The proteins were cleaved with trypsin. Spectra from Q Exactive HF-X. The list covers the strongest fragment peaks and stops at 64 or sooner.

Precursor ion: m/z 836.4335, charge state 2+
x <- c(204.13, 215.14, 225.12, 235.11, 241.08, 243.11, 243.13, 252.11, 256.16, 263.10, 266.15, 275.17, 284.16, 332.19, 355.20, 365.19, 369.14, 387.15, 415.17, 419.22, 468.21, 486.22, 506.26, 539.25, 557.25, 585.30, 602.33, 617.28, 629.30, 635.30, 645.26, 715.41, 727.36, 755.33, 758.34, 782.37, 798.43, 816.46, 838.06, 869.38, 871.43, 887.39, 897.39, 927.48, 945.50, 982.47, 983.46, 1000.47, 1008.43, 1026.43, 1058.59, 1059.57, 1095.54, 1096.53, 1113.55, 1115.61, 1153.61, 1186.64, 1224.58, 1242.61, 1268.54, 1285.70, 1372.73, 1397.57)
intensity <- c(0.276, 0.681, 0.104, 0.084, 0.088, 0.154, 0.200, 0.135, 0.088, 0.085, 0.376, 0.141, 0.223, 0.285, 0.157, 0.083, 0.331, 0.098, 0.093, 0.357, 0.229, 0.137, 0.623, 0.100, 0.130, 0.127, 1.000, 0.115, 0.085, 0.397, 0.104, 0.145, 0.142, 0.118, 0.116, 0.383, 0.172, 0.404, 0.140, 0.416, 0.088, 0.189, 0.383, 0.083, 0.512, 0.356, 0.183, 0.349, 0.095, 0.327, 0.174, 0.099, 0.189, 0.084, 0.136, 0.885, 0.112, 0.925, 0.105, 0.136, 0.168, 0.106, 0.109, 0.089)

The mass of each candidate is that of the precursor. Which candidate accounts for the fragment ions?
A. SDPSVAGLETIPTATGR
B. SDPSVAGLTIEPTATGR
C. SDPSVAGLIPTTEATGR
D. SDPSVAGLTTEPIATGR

Choice A (SDPSVAGLETIPTATGR). b and y ions that find a matching peak: 13 for A, 11 for B, 10 for C and 10 for D.

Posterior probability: 0.99
Peak assignments: 266.15 is int PSV-H2O | 284.16 is int PSV | 355.20 is int PSVA | 369.14 is b4-H2O | 387.15 is b4 | 468.21 is b5-H2O | 486.22 is b5 | 539.25 is b6-H2O | 557.25 is b6 | 585.30 is y6-NH3 | 602.33 is y6 | 715.41 is y7 | 727.36 is b8 | 816.46 is y8 | 927.48 is y9-H2O | 945.50 is y9 | 1058.59 is y10 | 1115.61 is y11 | 1186.64 is y12 | 1285.70 is y13 | 1372.73 is y14